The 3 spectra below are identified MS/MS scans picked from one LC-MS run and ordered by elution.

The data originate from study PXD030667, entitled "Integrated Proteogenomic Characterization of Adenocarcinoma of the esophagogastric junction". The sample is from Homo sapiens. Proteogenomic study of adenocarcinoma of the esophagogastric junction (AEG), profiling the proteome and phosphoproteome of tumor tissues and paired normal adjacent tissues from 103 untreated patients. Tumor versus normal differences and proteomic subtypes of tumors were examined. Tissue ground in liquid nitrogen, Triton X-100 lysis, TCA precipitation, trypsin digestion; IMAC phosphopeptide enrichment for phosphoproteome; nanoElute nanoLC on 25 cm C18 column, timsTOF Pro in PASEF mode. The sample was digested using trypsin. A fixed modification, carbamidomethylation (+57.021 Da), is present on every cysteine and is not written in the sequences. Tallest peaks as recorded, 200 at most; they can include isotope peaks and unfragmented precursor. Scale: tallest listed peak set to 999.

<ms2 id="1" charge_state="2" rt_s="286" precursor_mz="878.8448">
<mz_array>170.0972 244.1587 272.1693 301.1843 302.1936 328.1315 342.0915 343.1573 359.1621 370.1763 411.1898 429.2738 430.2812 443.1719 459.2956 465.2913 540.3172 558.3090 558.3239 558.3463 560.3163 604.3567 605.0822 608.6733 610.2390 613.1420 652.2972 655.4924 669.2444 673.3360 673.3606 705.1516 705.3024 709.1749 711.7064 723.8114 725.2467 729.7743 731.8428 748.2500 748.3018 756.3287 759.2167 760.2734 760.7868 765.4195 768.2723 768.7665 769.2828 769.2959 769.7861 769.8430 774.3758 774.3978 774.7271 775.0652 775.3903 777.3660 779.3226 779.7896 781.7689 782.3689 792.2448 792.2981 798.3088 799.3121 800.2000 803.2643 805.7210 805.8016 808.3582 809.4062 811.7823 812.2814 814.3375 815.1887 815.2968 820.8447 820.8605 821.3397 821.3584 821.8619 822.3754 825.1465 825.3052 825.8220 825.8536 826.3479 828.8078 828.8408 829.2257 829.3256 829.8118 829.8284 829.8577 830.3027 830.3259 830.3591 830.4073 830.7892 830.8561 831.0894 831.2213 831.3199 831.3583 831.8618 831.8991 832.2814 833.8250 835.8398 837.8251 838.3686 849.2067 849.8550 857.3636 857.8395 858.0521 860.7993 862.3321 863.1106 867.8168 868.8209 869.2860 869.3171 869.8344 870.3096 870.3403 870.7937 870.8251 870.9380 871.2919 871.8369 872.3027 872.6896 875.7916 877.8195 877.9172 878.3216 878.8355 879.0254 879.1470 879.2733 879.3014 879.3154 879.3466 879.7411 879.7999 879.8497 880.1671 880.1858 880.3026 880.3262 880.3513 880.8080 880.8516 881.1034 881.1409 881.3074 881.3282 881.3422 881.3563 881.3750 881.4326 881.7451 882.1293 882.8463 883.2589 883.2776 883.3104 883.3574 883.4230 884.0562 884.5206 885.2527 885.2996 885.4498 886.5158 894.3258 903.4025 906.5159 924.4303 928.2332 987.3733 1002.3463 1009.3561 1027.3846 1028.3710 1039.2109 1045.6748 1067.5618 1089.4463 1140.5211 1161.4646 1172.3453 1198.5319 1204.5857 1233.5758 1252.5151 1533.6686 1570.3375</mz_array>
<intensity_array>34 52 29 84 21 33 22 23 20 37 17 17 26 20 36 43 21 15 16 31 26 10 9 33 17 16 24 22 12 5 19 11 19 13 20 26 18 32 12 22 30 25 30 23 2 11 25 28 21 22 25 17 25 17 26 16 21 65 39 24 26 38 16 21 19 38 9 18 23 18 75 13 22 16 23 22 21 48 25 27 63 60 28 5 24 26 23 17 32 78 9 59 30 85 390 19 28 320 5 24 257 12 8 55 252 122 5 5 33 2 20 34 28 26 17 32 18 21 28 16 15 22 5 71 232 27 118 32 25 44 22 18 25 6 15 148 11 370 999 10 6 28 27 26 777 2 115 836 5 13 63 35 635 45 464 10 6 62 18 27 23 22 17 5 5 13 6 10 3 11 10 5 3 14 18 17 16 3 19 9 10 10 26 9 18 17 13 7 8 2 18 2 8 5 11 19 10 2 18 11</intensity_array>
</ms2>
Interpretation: EKNGS[+79.9663]EEDDDEKPGK
Reliability: 99%
Fragment matches: 301.1843 -> y3, 411.1898 -> b4-18, 429.2738 -> y4, 540.3172 -> y5-18, 558.3239 -> y5, 673.3606 -> y6, 725.2467 -> b6, 756.3287 -> b7-98, 768.2723 -> b13-18^2, 768.7665 -> b13-17^2, 805.8016 -> b14^2, 814.3375 -> y14^2, 829.8577 -> prec-98^2, 830.3591 -> prec-98^2 iso1, 830.8561 -> prec-98^2 iso2, 869.8344 -> prec-18^2, 870.3403 -> prec-18^2 iso1, 903.4025 -> y8, 1161.4646 -> y10

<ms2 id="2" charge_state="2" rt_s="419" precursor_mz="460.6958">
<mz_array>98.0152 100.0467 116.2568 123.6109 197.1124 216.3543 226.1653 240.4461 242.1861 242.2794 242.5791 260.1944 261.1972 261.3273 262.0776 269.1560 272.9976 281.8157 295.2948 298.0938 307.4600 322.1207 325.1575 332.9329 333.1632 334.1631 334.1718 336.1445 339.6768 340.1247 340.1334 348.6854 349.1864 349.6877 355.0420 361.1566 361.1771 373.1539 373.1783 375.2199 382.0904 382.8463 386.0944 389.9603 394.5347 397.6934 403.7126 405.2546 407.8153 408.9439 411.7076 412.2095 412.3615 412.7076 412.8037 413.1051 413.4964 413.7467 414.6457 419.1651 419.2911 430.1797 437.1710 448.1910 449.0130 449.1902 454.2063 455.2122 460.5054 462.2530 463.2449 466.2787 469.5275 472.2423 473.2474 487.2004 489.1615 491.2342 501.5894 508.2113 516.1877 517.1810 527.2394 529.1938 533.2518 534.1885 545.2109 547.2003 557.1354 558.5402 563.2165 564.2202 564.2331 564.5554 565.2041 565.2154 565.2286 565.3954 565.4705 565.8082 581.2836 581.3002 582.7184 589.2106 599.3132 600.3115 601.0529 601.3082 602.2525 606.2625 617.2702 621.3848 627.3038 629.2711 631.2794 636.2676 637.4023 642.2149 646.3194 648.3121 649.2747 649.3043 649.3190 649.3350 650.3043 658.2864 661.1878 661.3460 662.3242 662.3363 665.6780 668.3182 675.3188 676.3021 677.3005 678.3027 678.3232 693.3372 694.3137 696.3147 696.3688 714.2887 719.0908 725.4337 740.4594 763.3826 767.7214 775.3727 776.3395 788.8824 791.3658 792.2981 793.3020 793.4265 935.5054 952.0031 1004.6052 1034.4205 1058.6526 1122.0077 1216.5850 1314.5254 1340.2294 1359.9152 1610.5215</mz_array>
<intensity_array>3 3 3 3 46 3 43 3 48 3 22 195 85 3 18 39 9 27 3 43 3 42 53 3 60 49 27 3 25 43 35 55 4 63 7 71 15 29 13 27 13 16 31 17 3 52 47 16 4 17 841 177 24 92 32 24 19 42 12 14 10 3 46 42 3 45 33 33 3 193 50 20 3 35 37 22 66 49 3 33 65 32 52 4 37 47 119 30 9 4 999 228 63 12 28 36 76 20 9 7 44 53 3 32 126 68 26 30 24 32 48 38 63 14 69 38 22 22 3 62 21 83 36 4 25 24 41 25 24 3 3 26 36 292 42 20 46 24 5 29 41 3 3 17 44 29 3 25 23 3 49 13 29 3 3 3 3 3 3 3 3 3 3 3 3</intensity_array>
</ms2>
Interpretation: GS[+79.9663]PHSDLK
Reliability: 99%
Fragment matches: 242.1861 -> y2-18, 260.1944 -> y2, 261.1972 -> y2 iso1, 339.6768 -> y6-18^2, 340.1247 -> HSD internal, 348.6854 -> y6^2, 349.1864 -> y6^2 iso1, 361.1566 -> b4-98, 375.2199 -> y3, 411.7076 -> prec-98^2, 412.2095 -> prec-98^2 iso1, 412.7076 -> prec-98^2 iso2, 437.1710 -> PHSD internal, 448.1910 -> b5-98, 563.2165 -> b6-98, 564.2202 -> b6-98 iso1, 581.3002 -> y5-18, 599.3132 -> y5, 600.3115 -> y5 iso1, 661.1878 -> b6, 676.3021 -> b7-98, 677.3005 -> b7-98 iso1, 678.3027 -> b7-98 iso2, 696.3688 -> y6

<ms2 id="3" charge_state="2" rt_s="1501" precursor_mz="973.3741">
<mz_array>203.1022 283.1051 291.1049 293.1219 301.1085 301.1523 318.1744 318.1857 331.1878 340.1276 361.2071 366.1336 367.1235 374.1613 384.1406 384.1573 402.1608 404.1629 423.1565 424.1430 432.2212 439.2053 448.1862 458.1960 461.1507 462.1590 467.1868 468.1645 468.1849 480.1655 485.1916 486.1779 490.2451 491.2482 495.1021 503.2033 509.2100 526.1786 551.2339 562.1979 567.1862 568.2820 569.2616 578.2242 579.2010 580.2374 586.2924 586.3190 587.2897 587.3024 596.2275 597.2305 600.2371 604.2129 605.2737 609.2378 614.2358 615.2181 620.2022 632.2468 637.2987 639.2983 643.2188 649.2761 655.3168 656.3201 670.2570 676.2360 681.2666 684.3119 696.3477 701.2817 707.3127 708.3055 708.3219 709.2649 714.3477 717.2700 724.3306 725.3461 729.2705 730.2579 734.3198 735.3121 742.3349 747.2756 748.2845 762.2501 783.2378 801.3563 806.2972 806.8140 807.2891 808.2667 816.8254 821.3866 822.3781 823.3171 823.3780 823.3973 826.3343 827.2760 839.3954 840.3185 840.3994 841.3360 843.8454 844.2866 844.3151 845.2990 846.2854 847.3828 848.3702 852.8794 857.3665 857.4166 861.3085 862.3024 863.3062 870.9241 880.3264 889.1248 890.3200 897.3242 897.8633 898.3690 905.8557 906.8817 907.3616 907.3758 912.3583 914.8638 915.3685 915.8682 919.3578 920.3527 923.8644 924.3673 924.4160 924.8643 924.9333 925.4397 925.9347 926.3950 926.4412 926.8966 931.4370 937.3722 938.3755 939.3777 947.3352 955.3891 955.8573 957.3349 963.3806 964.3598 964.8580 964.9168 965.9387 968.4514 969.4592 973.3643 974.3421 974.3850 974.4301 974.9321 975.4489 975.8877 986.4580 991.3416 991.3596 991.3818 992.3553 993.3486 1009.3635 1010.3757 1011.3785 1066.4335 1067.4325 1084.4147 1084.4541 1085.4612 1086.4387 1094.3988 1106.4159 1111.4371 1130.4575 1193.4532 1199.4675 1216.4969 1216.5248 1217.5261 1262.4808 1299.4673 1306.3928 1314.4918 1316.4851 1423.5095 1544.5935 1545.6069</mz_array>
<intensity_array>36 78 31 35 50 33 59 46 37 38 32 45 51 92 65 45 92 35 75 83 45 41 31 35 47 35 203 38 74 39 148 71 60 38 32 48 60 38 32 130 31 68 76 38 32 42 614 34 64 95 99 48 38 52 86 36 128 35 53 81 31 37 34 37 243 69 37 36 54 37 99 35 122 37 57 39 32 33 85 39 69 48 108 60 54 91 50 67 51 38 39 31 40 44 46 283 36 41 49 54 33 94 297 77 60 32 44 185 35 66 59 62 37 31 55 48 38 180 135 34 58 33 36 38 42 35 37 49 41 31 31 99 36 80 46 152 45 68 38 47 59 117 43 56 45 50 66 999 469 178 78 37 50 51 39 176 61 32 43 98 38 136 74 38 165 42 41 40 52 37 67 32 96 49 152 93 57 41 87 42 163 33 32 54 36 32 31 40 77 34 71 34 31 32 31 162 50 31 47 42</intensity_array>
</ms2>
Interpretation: EGNTTEDDFPSS[+79.9663]PGNGNK
Reliability: 95%
Fragment matches: 203.1022 -> TT internal, 283.1051 -> b3-18, 301.1085 -> b3, 301.1523 -> y3-17, 318.1744 -> y3, 402.1608 -> b4, 432.2212 -> y4, 461.1507 -> TEDD internal, 485.1916 -> b5-18, 486.1779 -> b5-17, 503.2033 -> b5, 569.2616 -> y6-17, 586.2924 -> y6, 600.2371 -> y11^2, 614.2358 -> b6-18, 615.2181 -> b6-17, 620.2022 -> PSS[+79.9663]PGN internal, 632.2468 -> b6, 655.3168 -> y7-98, 656.3201 -> y7-98 iso1, 729.2705 -> b7-18, 730.2579 -> b7-17, 742.3349 -> y8-98, 747.2756 -> b7, 748.2845 -> b7 iso1, 823.3171 -> y15^2, 839.3954 -> y9-98, 840.3185 -> y8, 840.3994 -> y9-98 iso1, 844.2866 -> b8-18, 862.3024 -> b8, 863.3062 -> b8 iso1, 880.3264 -> y16^2, 919.3578 -> y9-18, 920.3527 -> y9-17, 924.3673 -> prec-98^2, 924.8643 -> prec-98^2 iso1, 937.3722 -> y9, 938.3755 -> y9 iso1, 939.3777 -> y9 iso2, 964.3598 -> prec-18^2, 964.8580 -> prec-18^2 iso1, 973.3643 -> prec^2, 986.4580 -> y10-98, 991.3596 -> b9-18, 992.3553 -> b9-17, 1009.3635 -> b9, 1010.3757 -> b9 iso1, 1011.3785 -> b9 iso2, 1066.4335 -> y10-18, 1067.4325 -> y10-17, 1084.4541 -> y10, 1085.4612 -> y10 iso1, 1106.4159 -> b10, 1193.4532 -> b11, 1199.4675 -> y11, 1216.5248 -> y12-98, 1217.5261 -> y12-98 iso1, 1262.4808 -> b12-98, 1314.4918 -> y12, 1544.5935 -> y14, 1545.6069 -> y14 iso1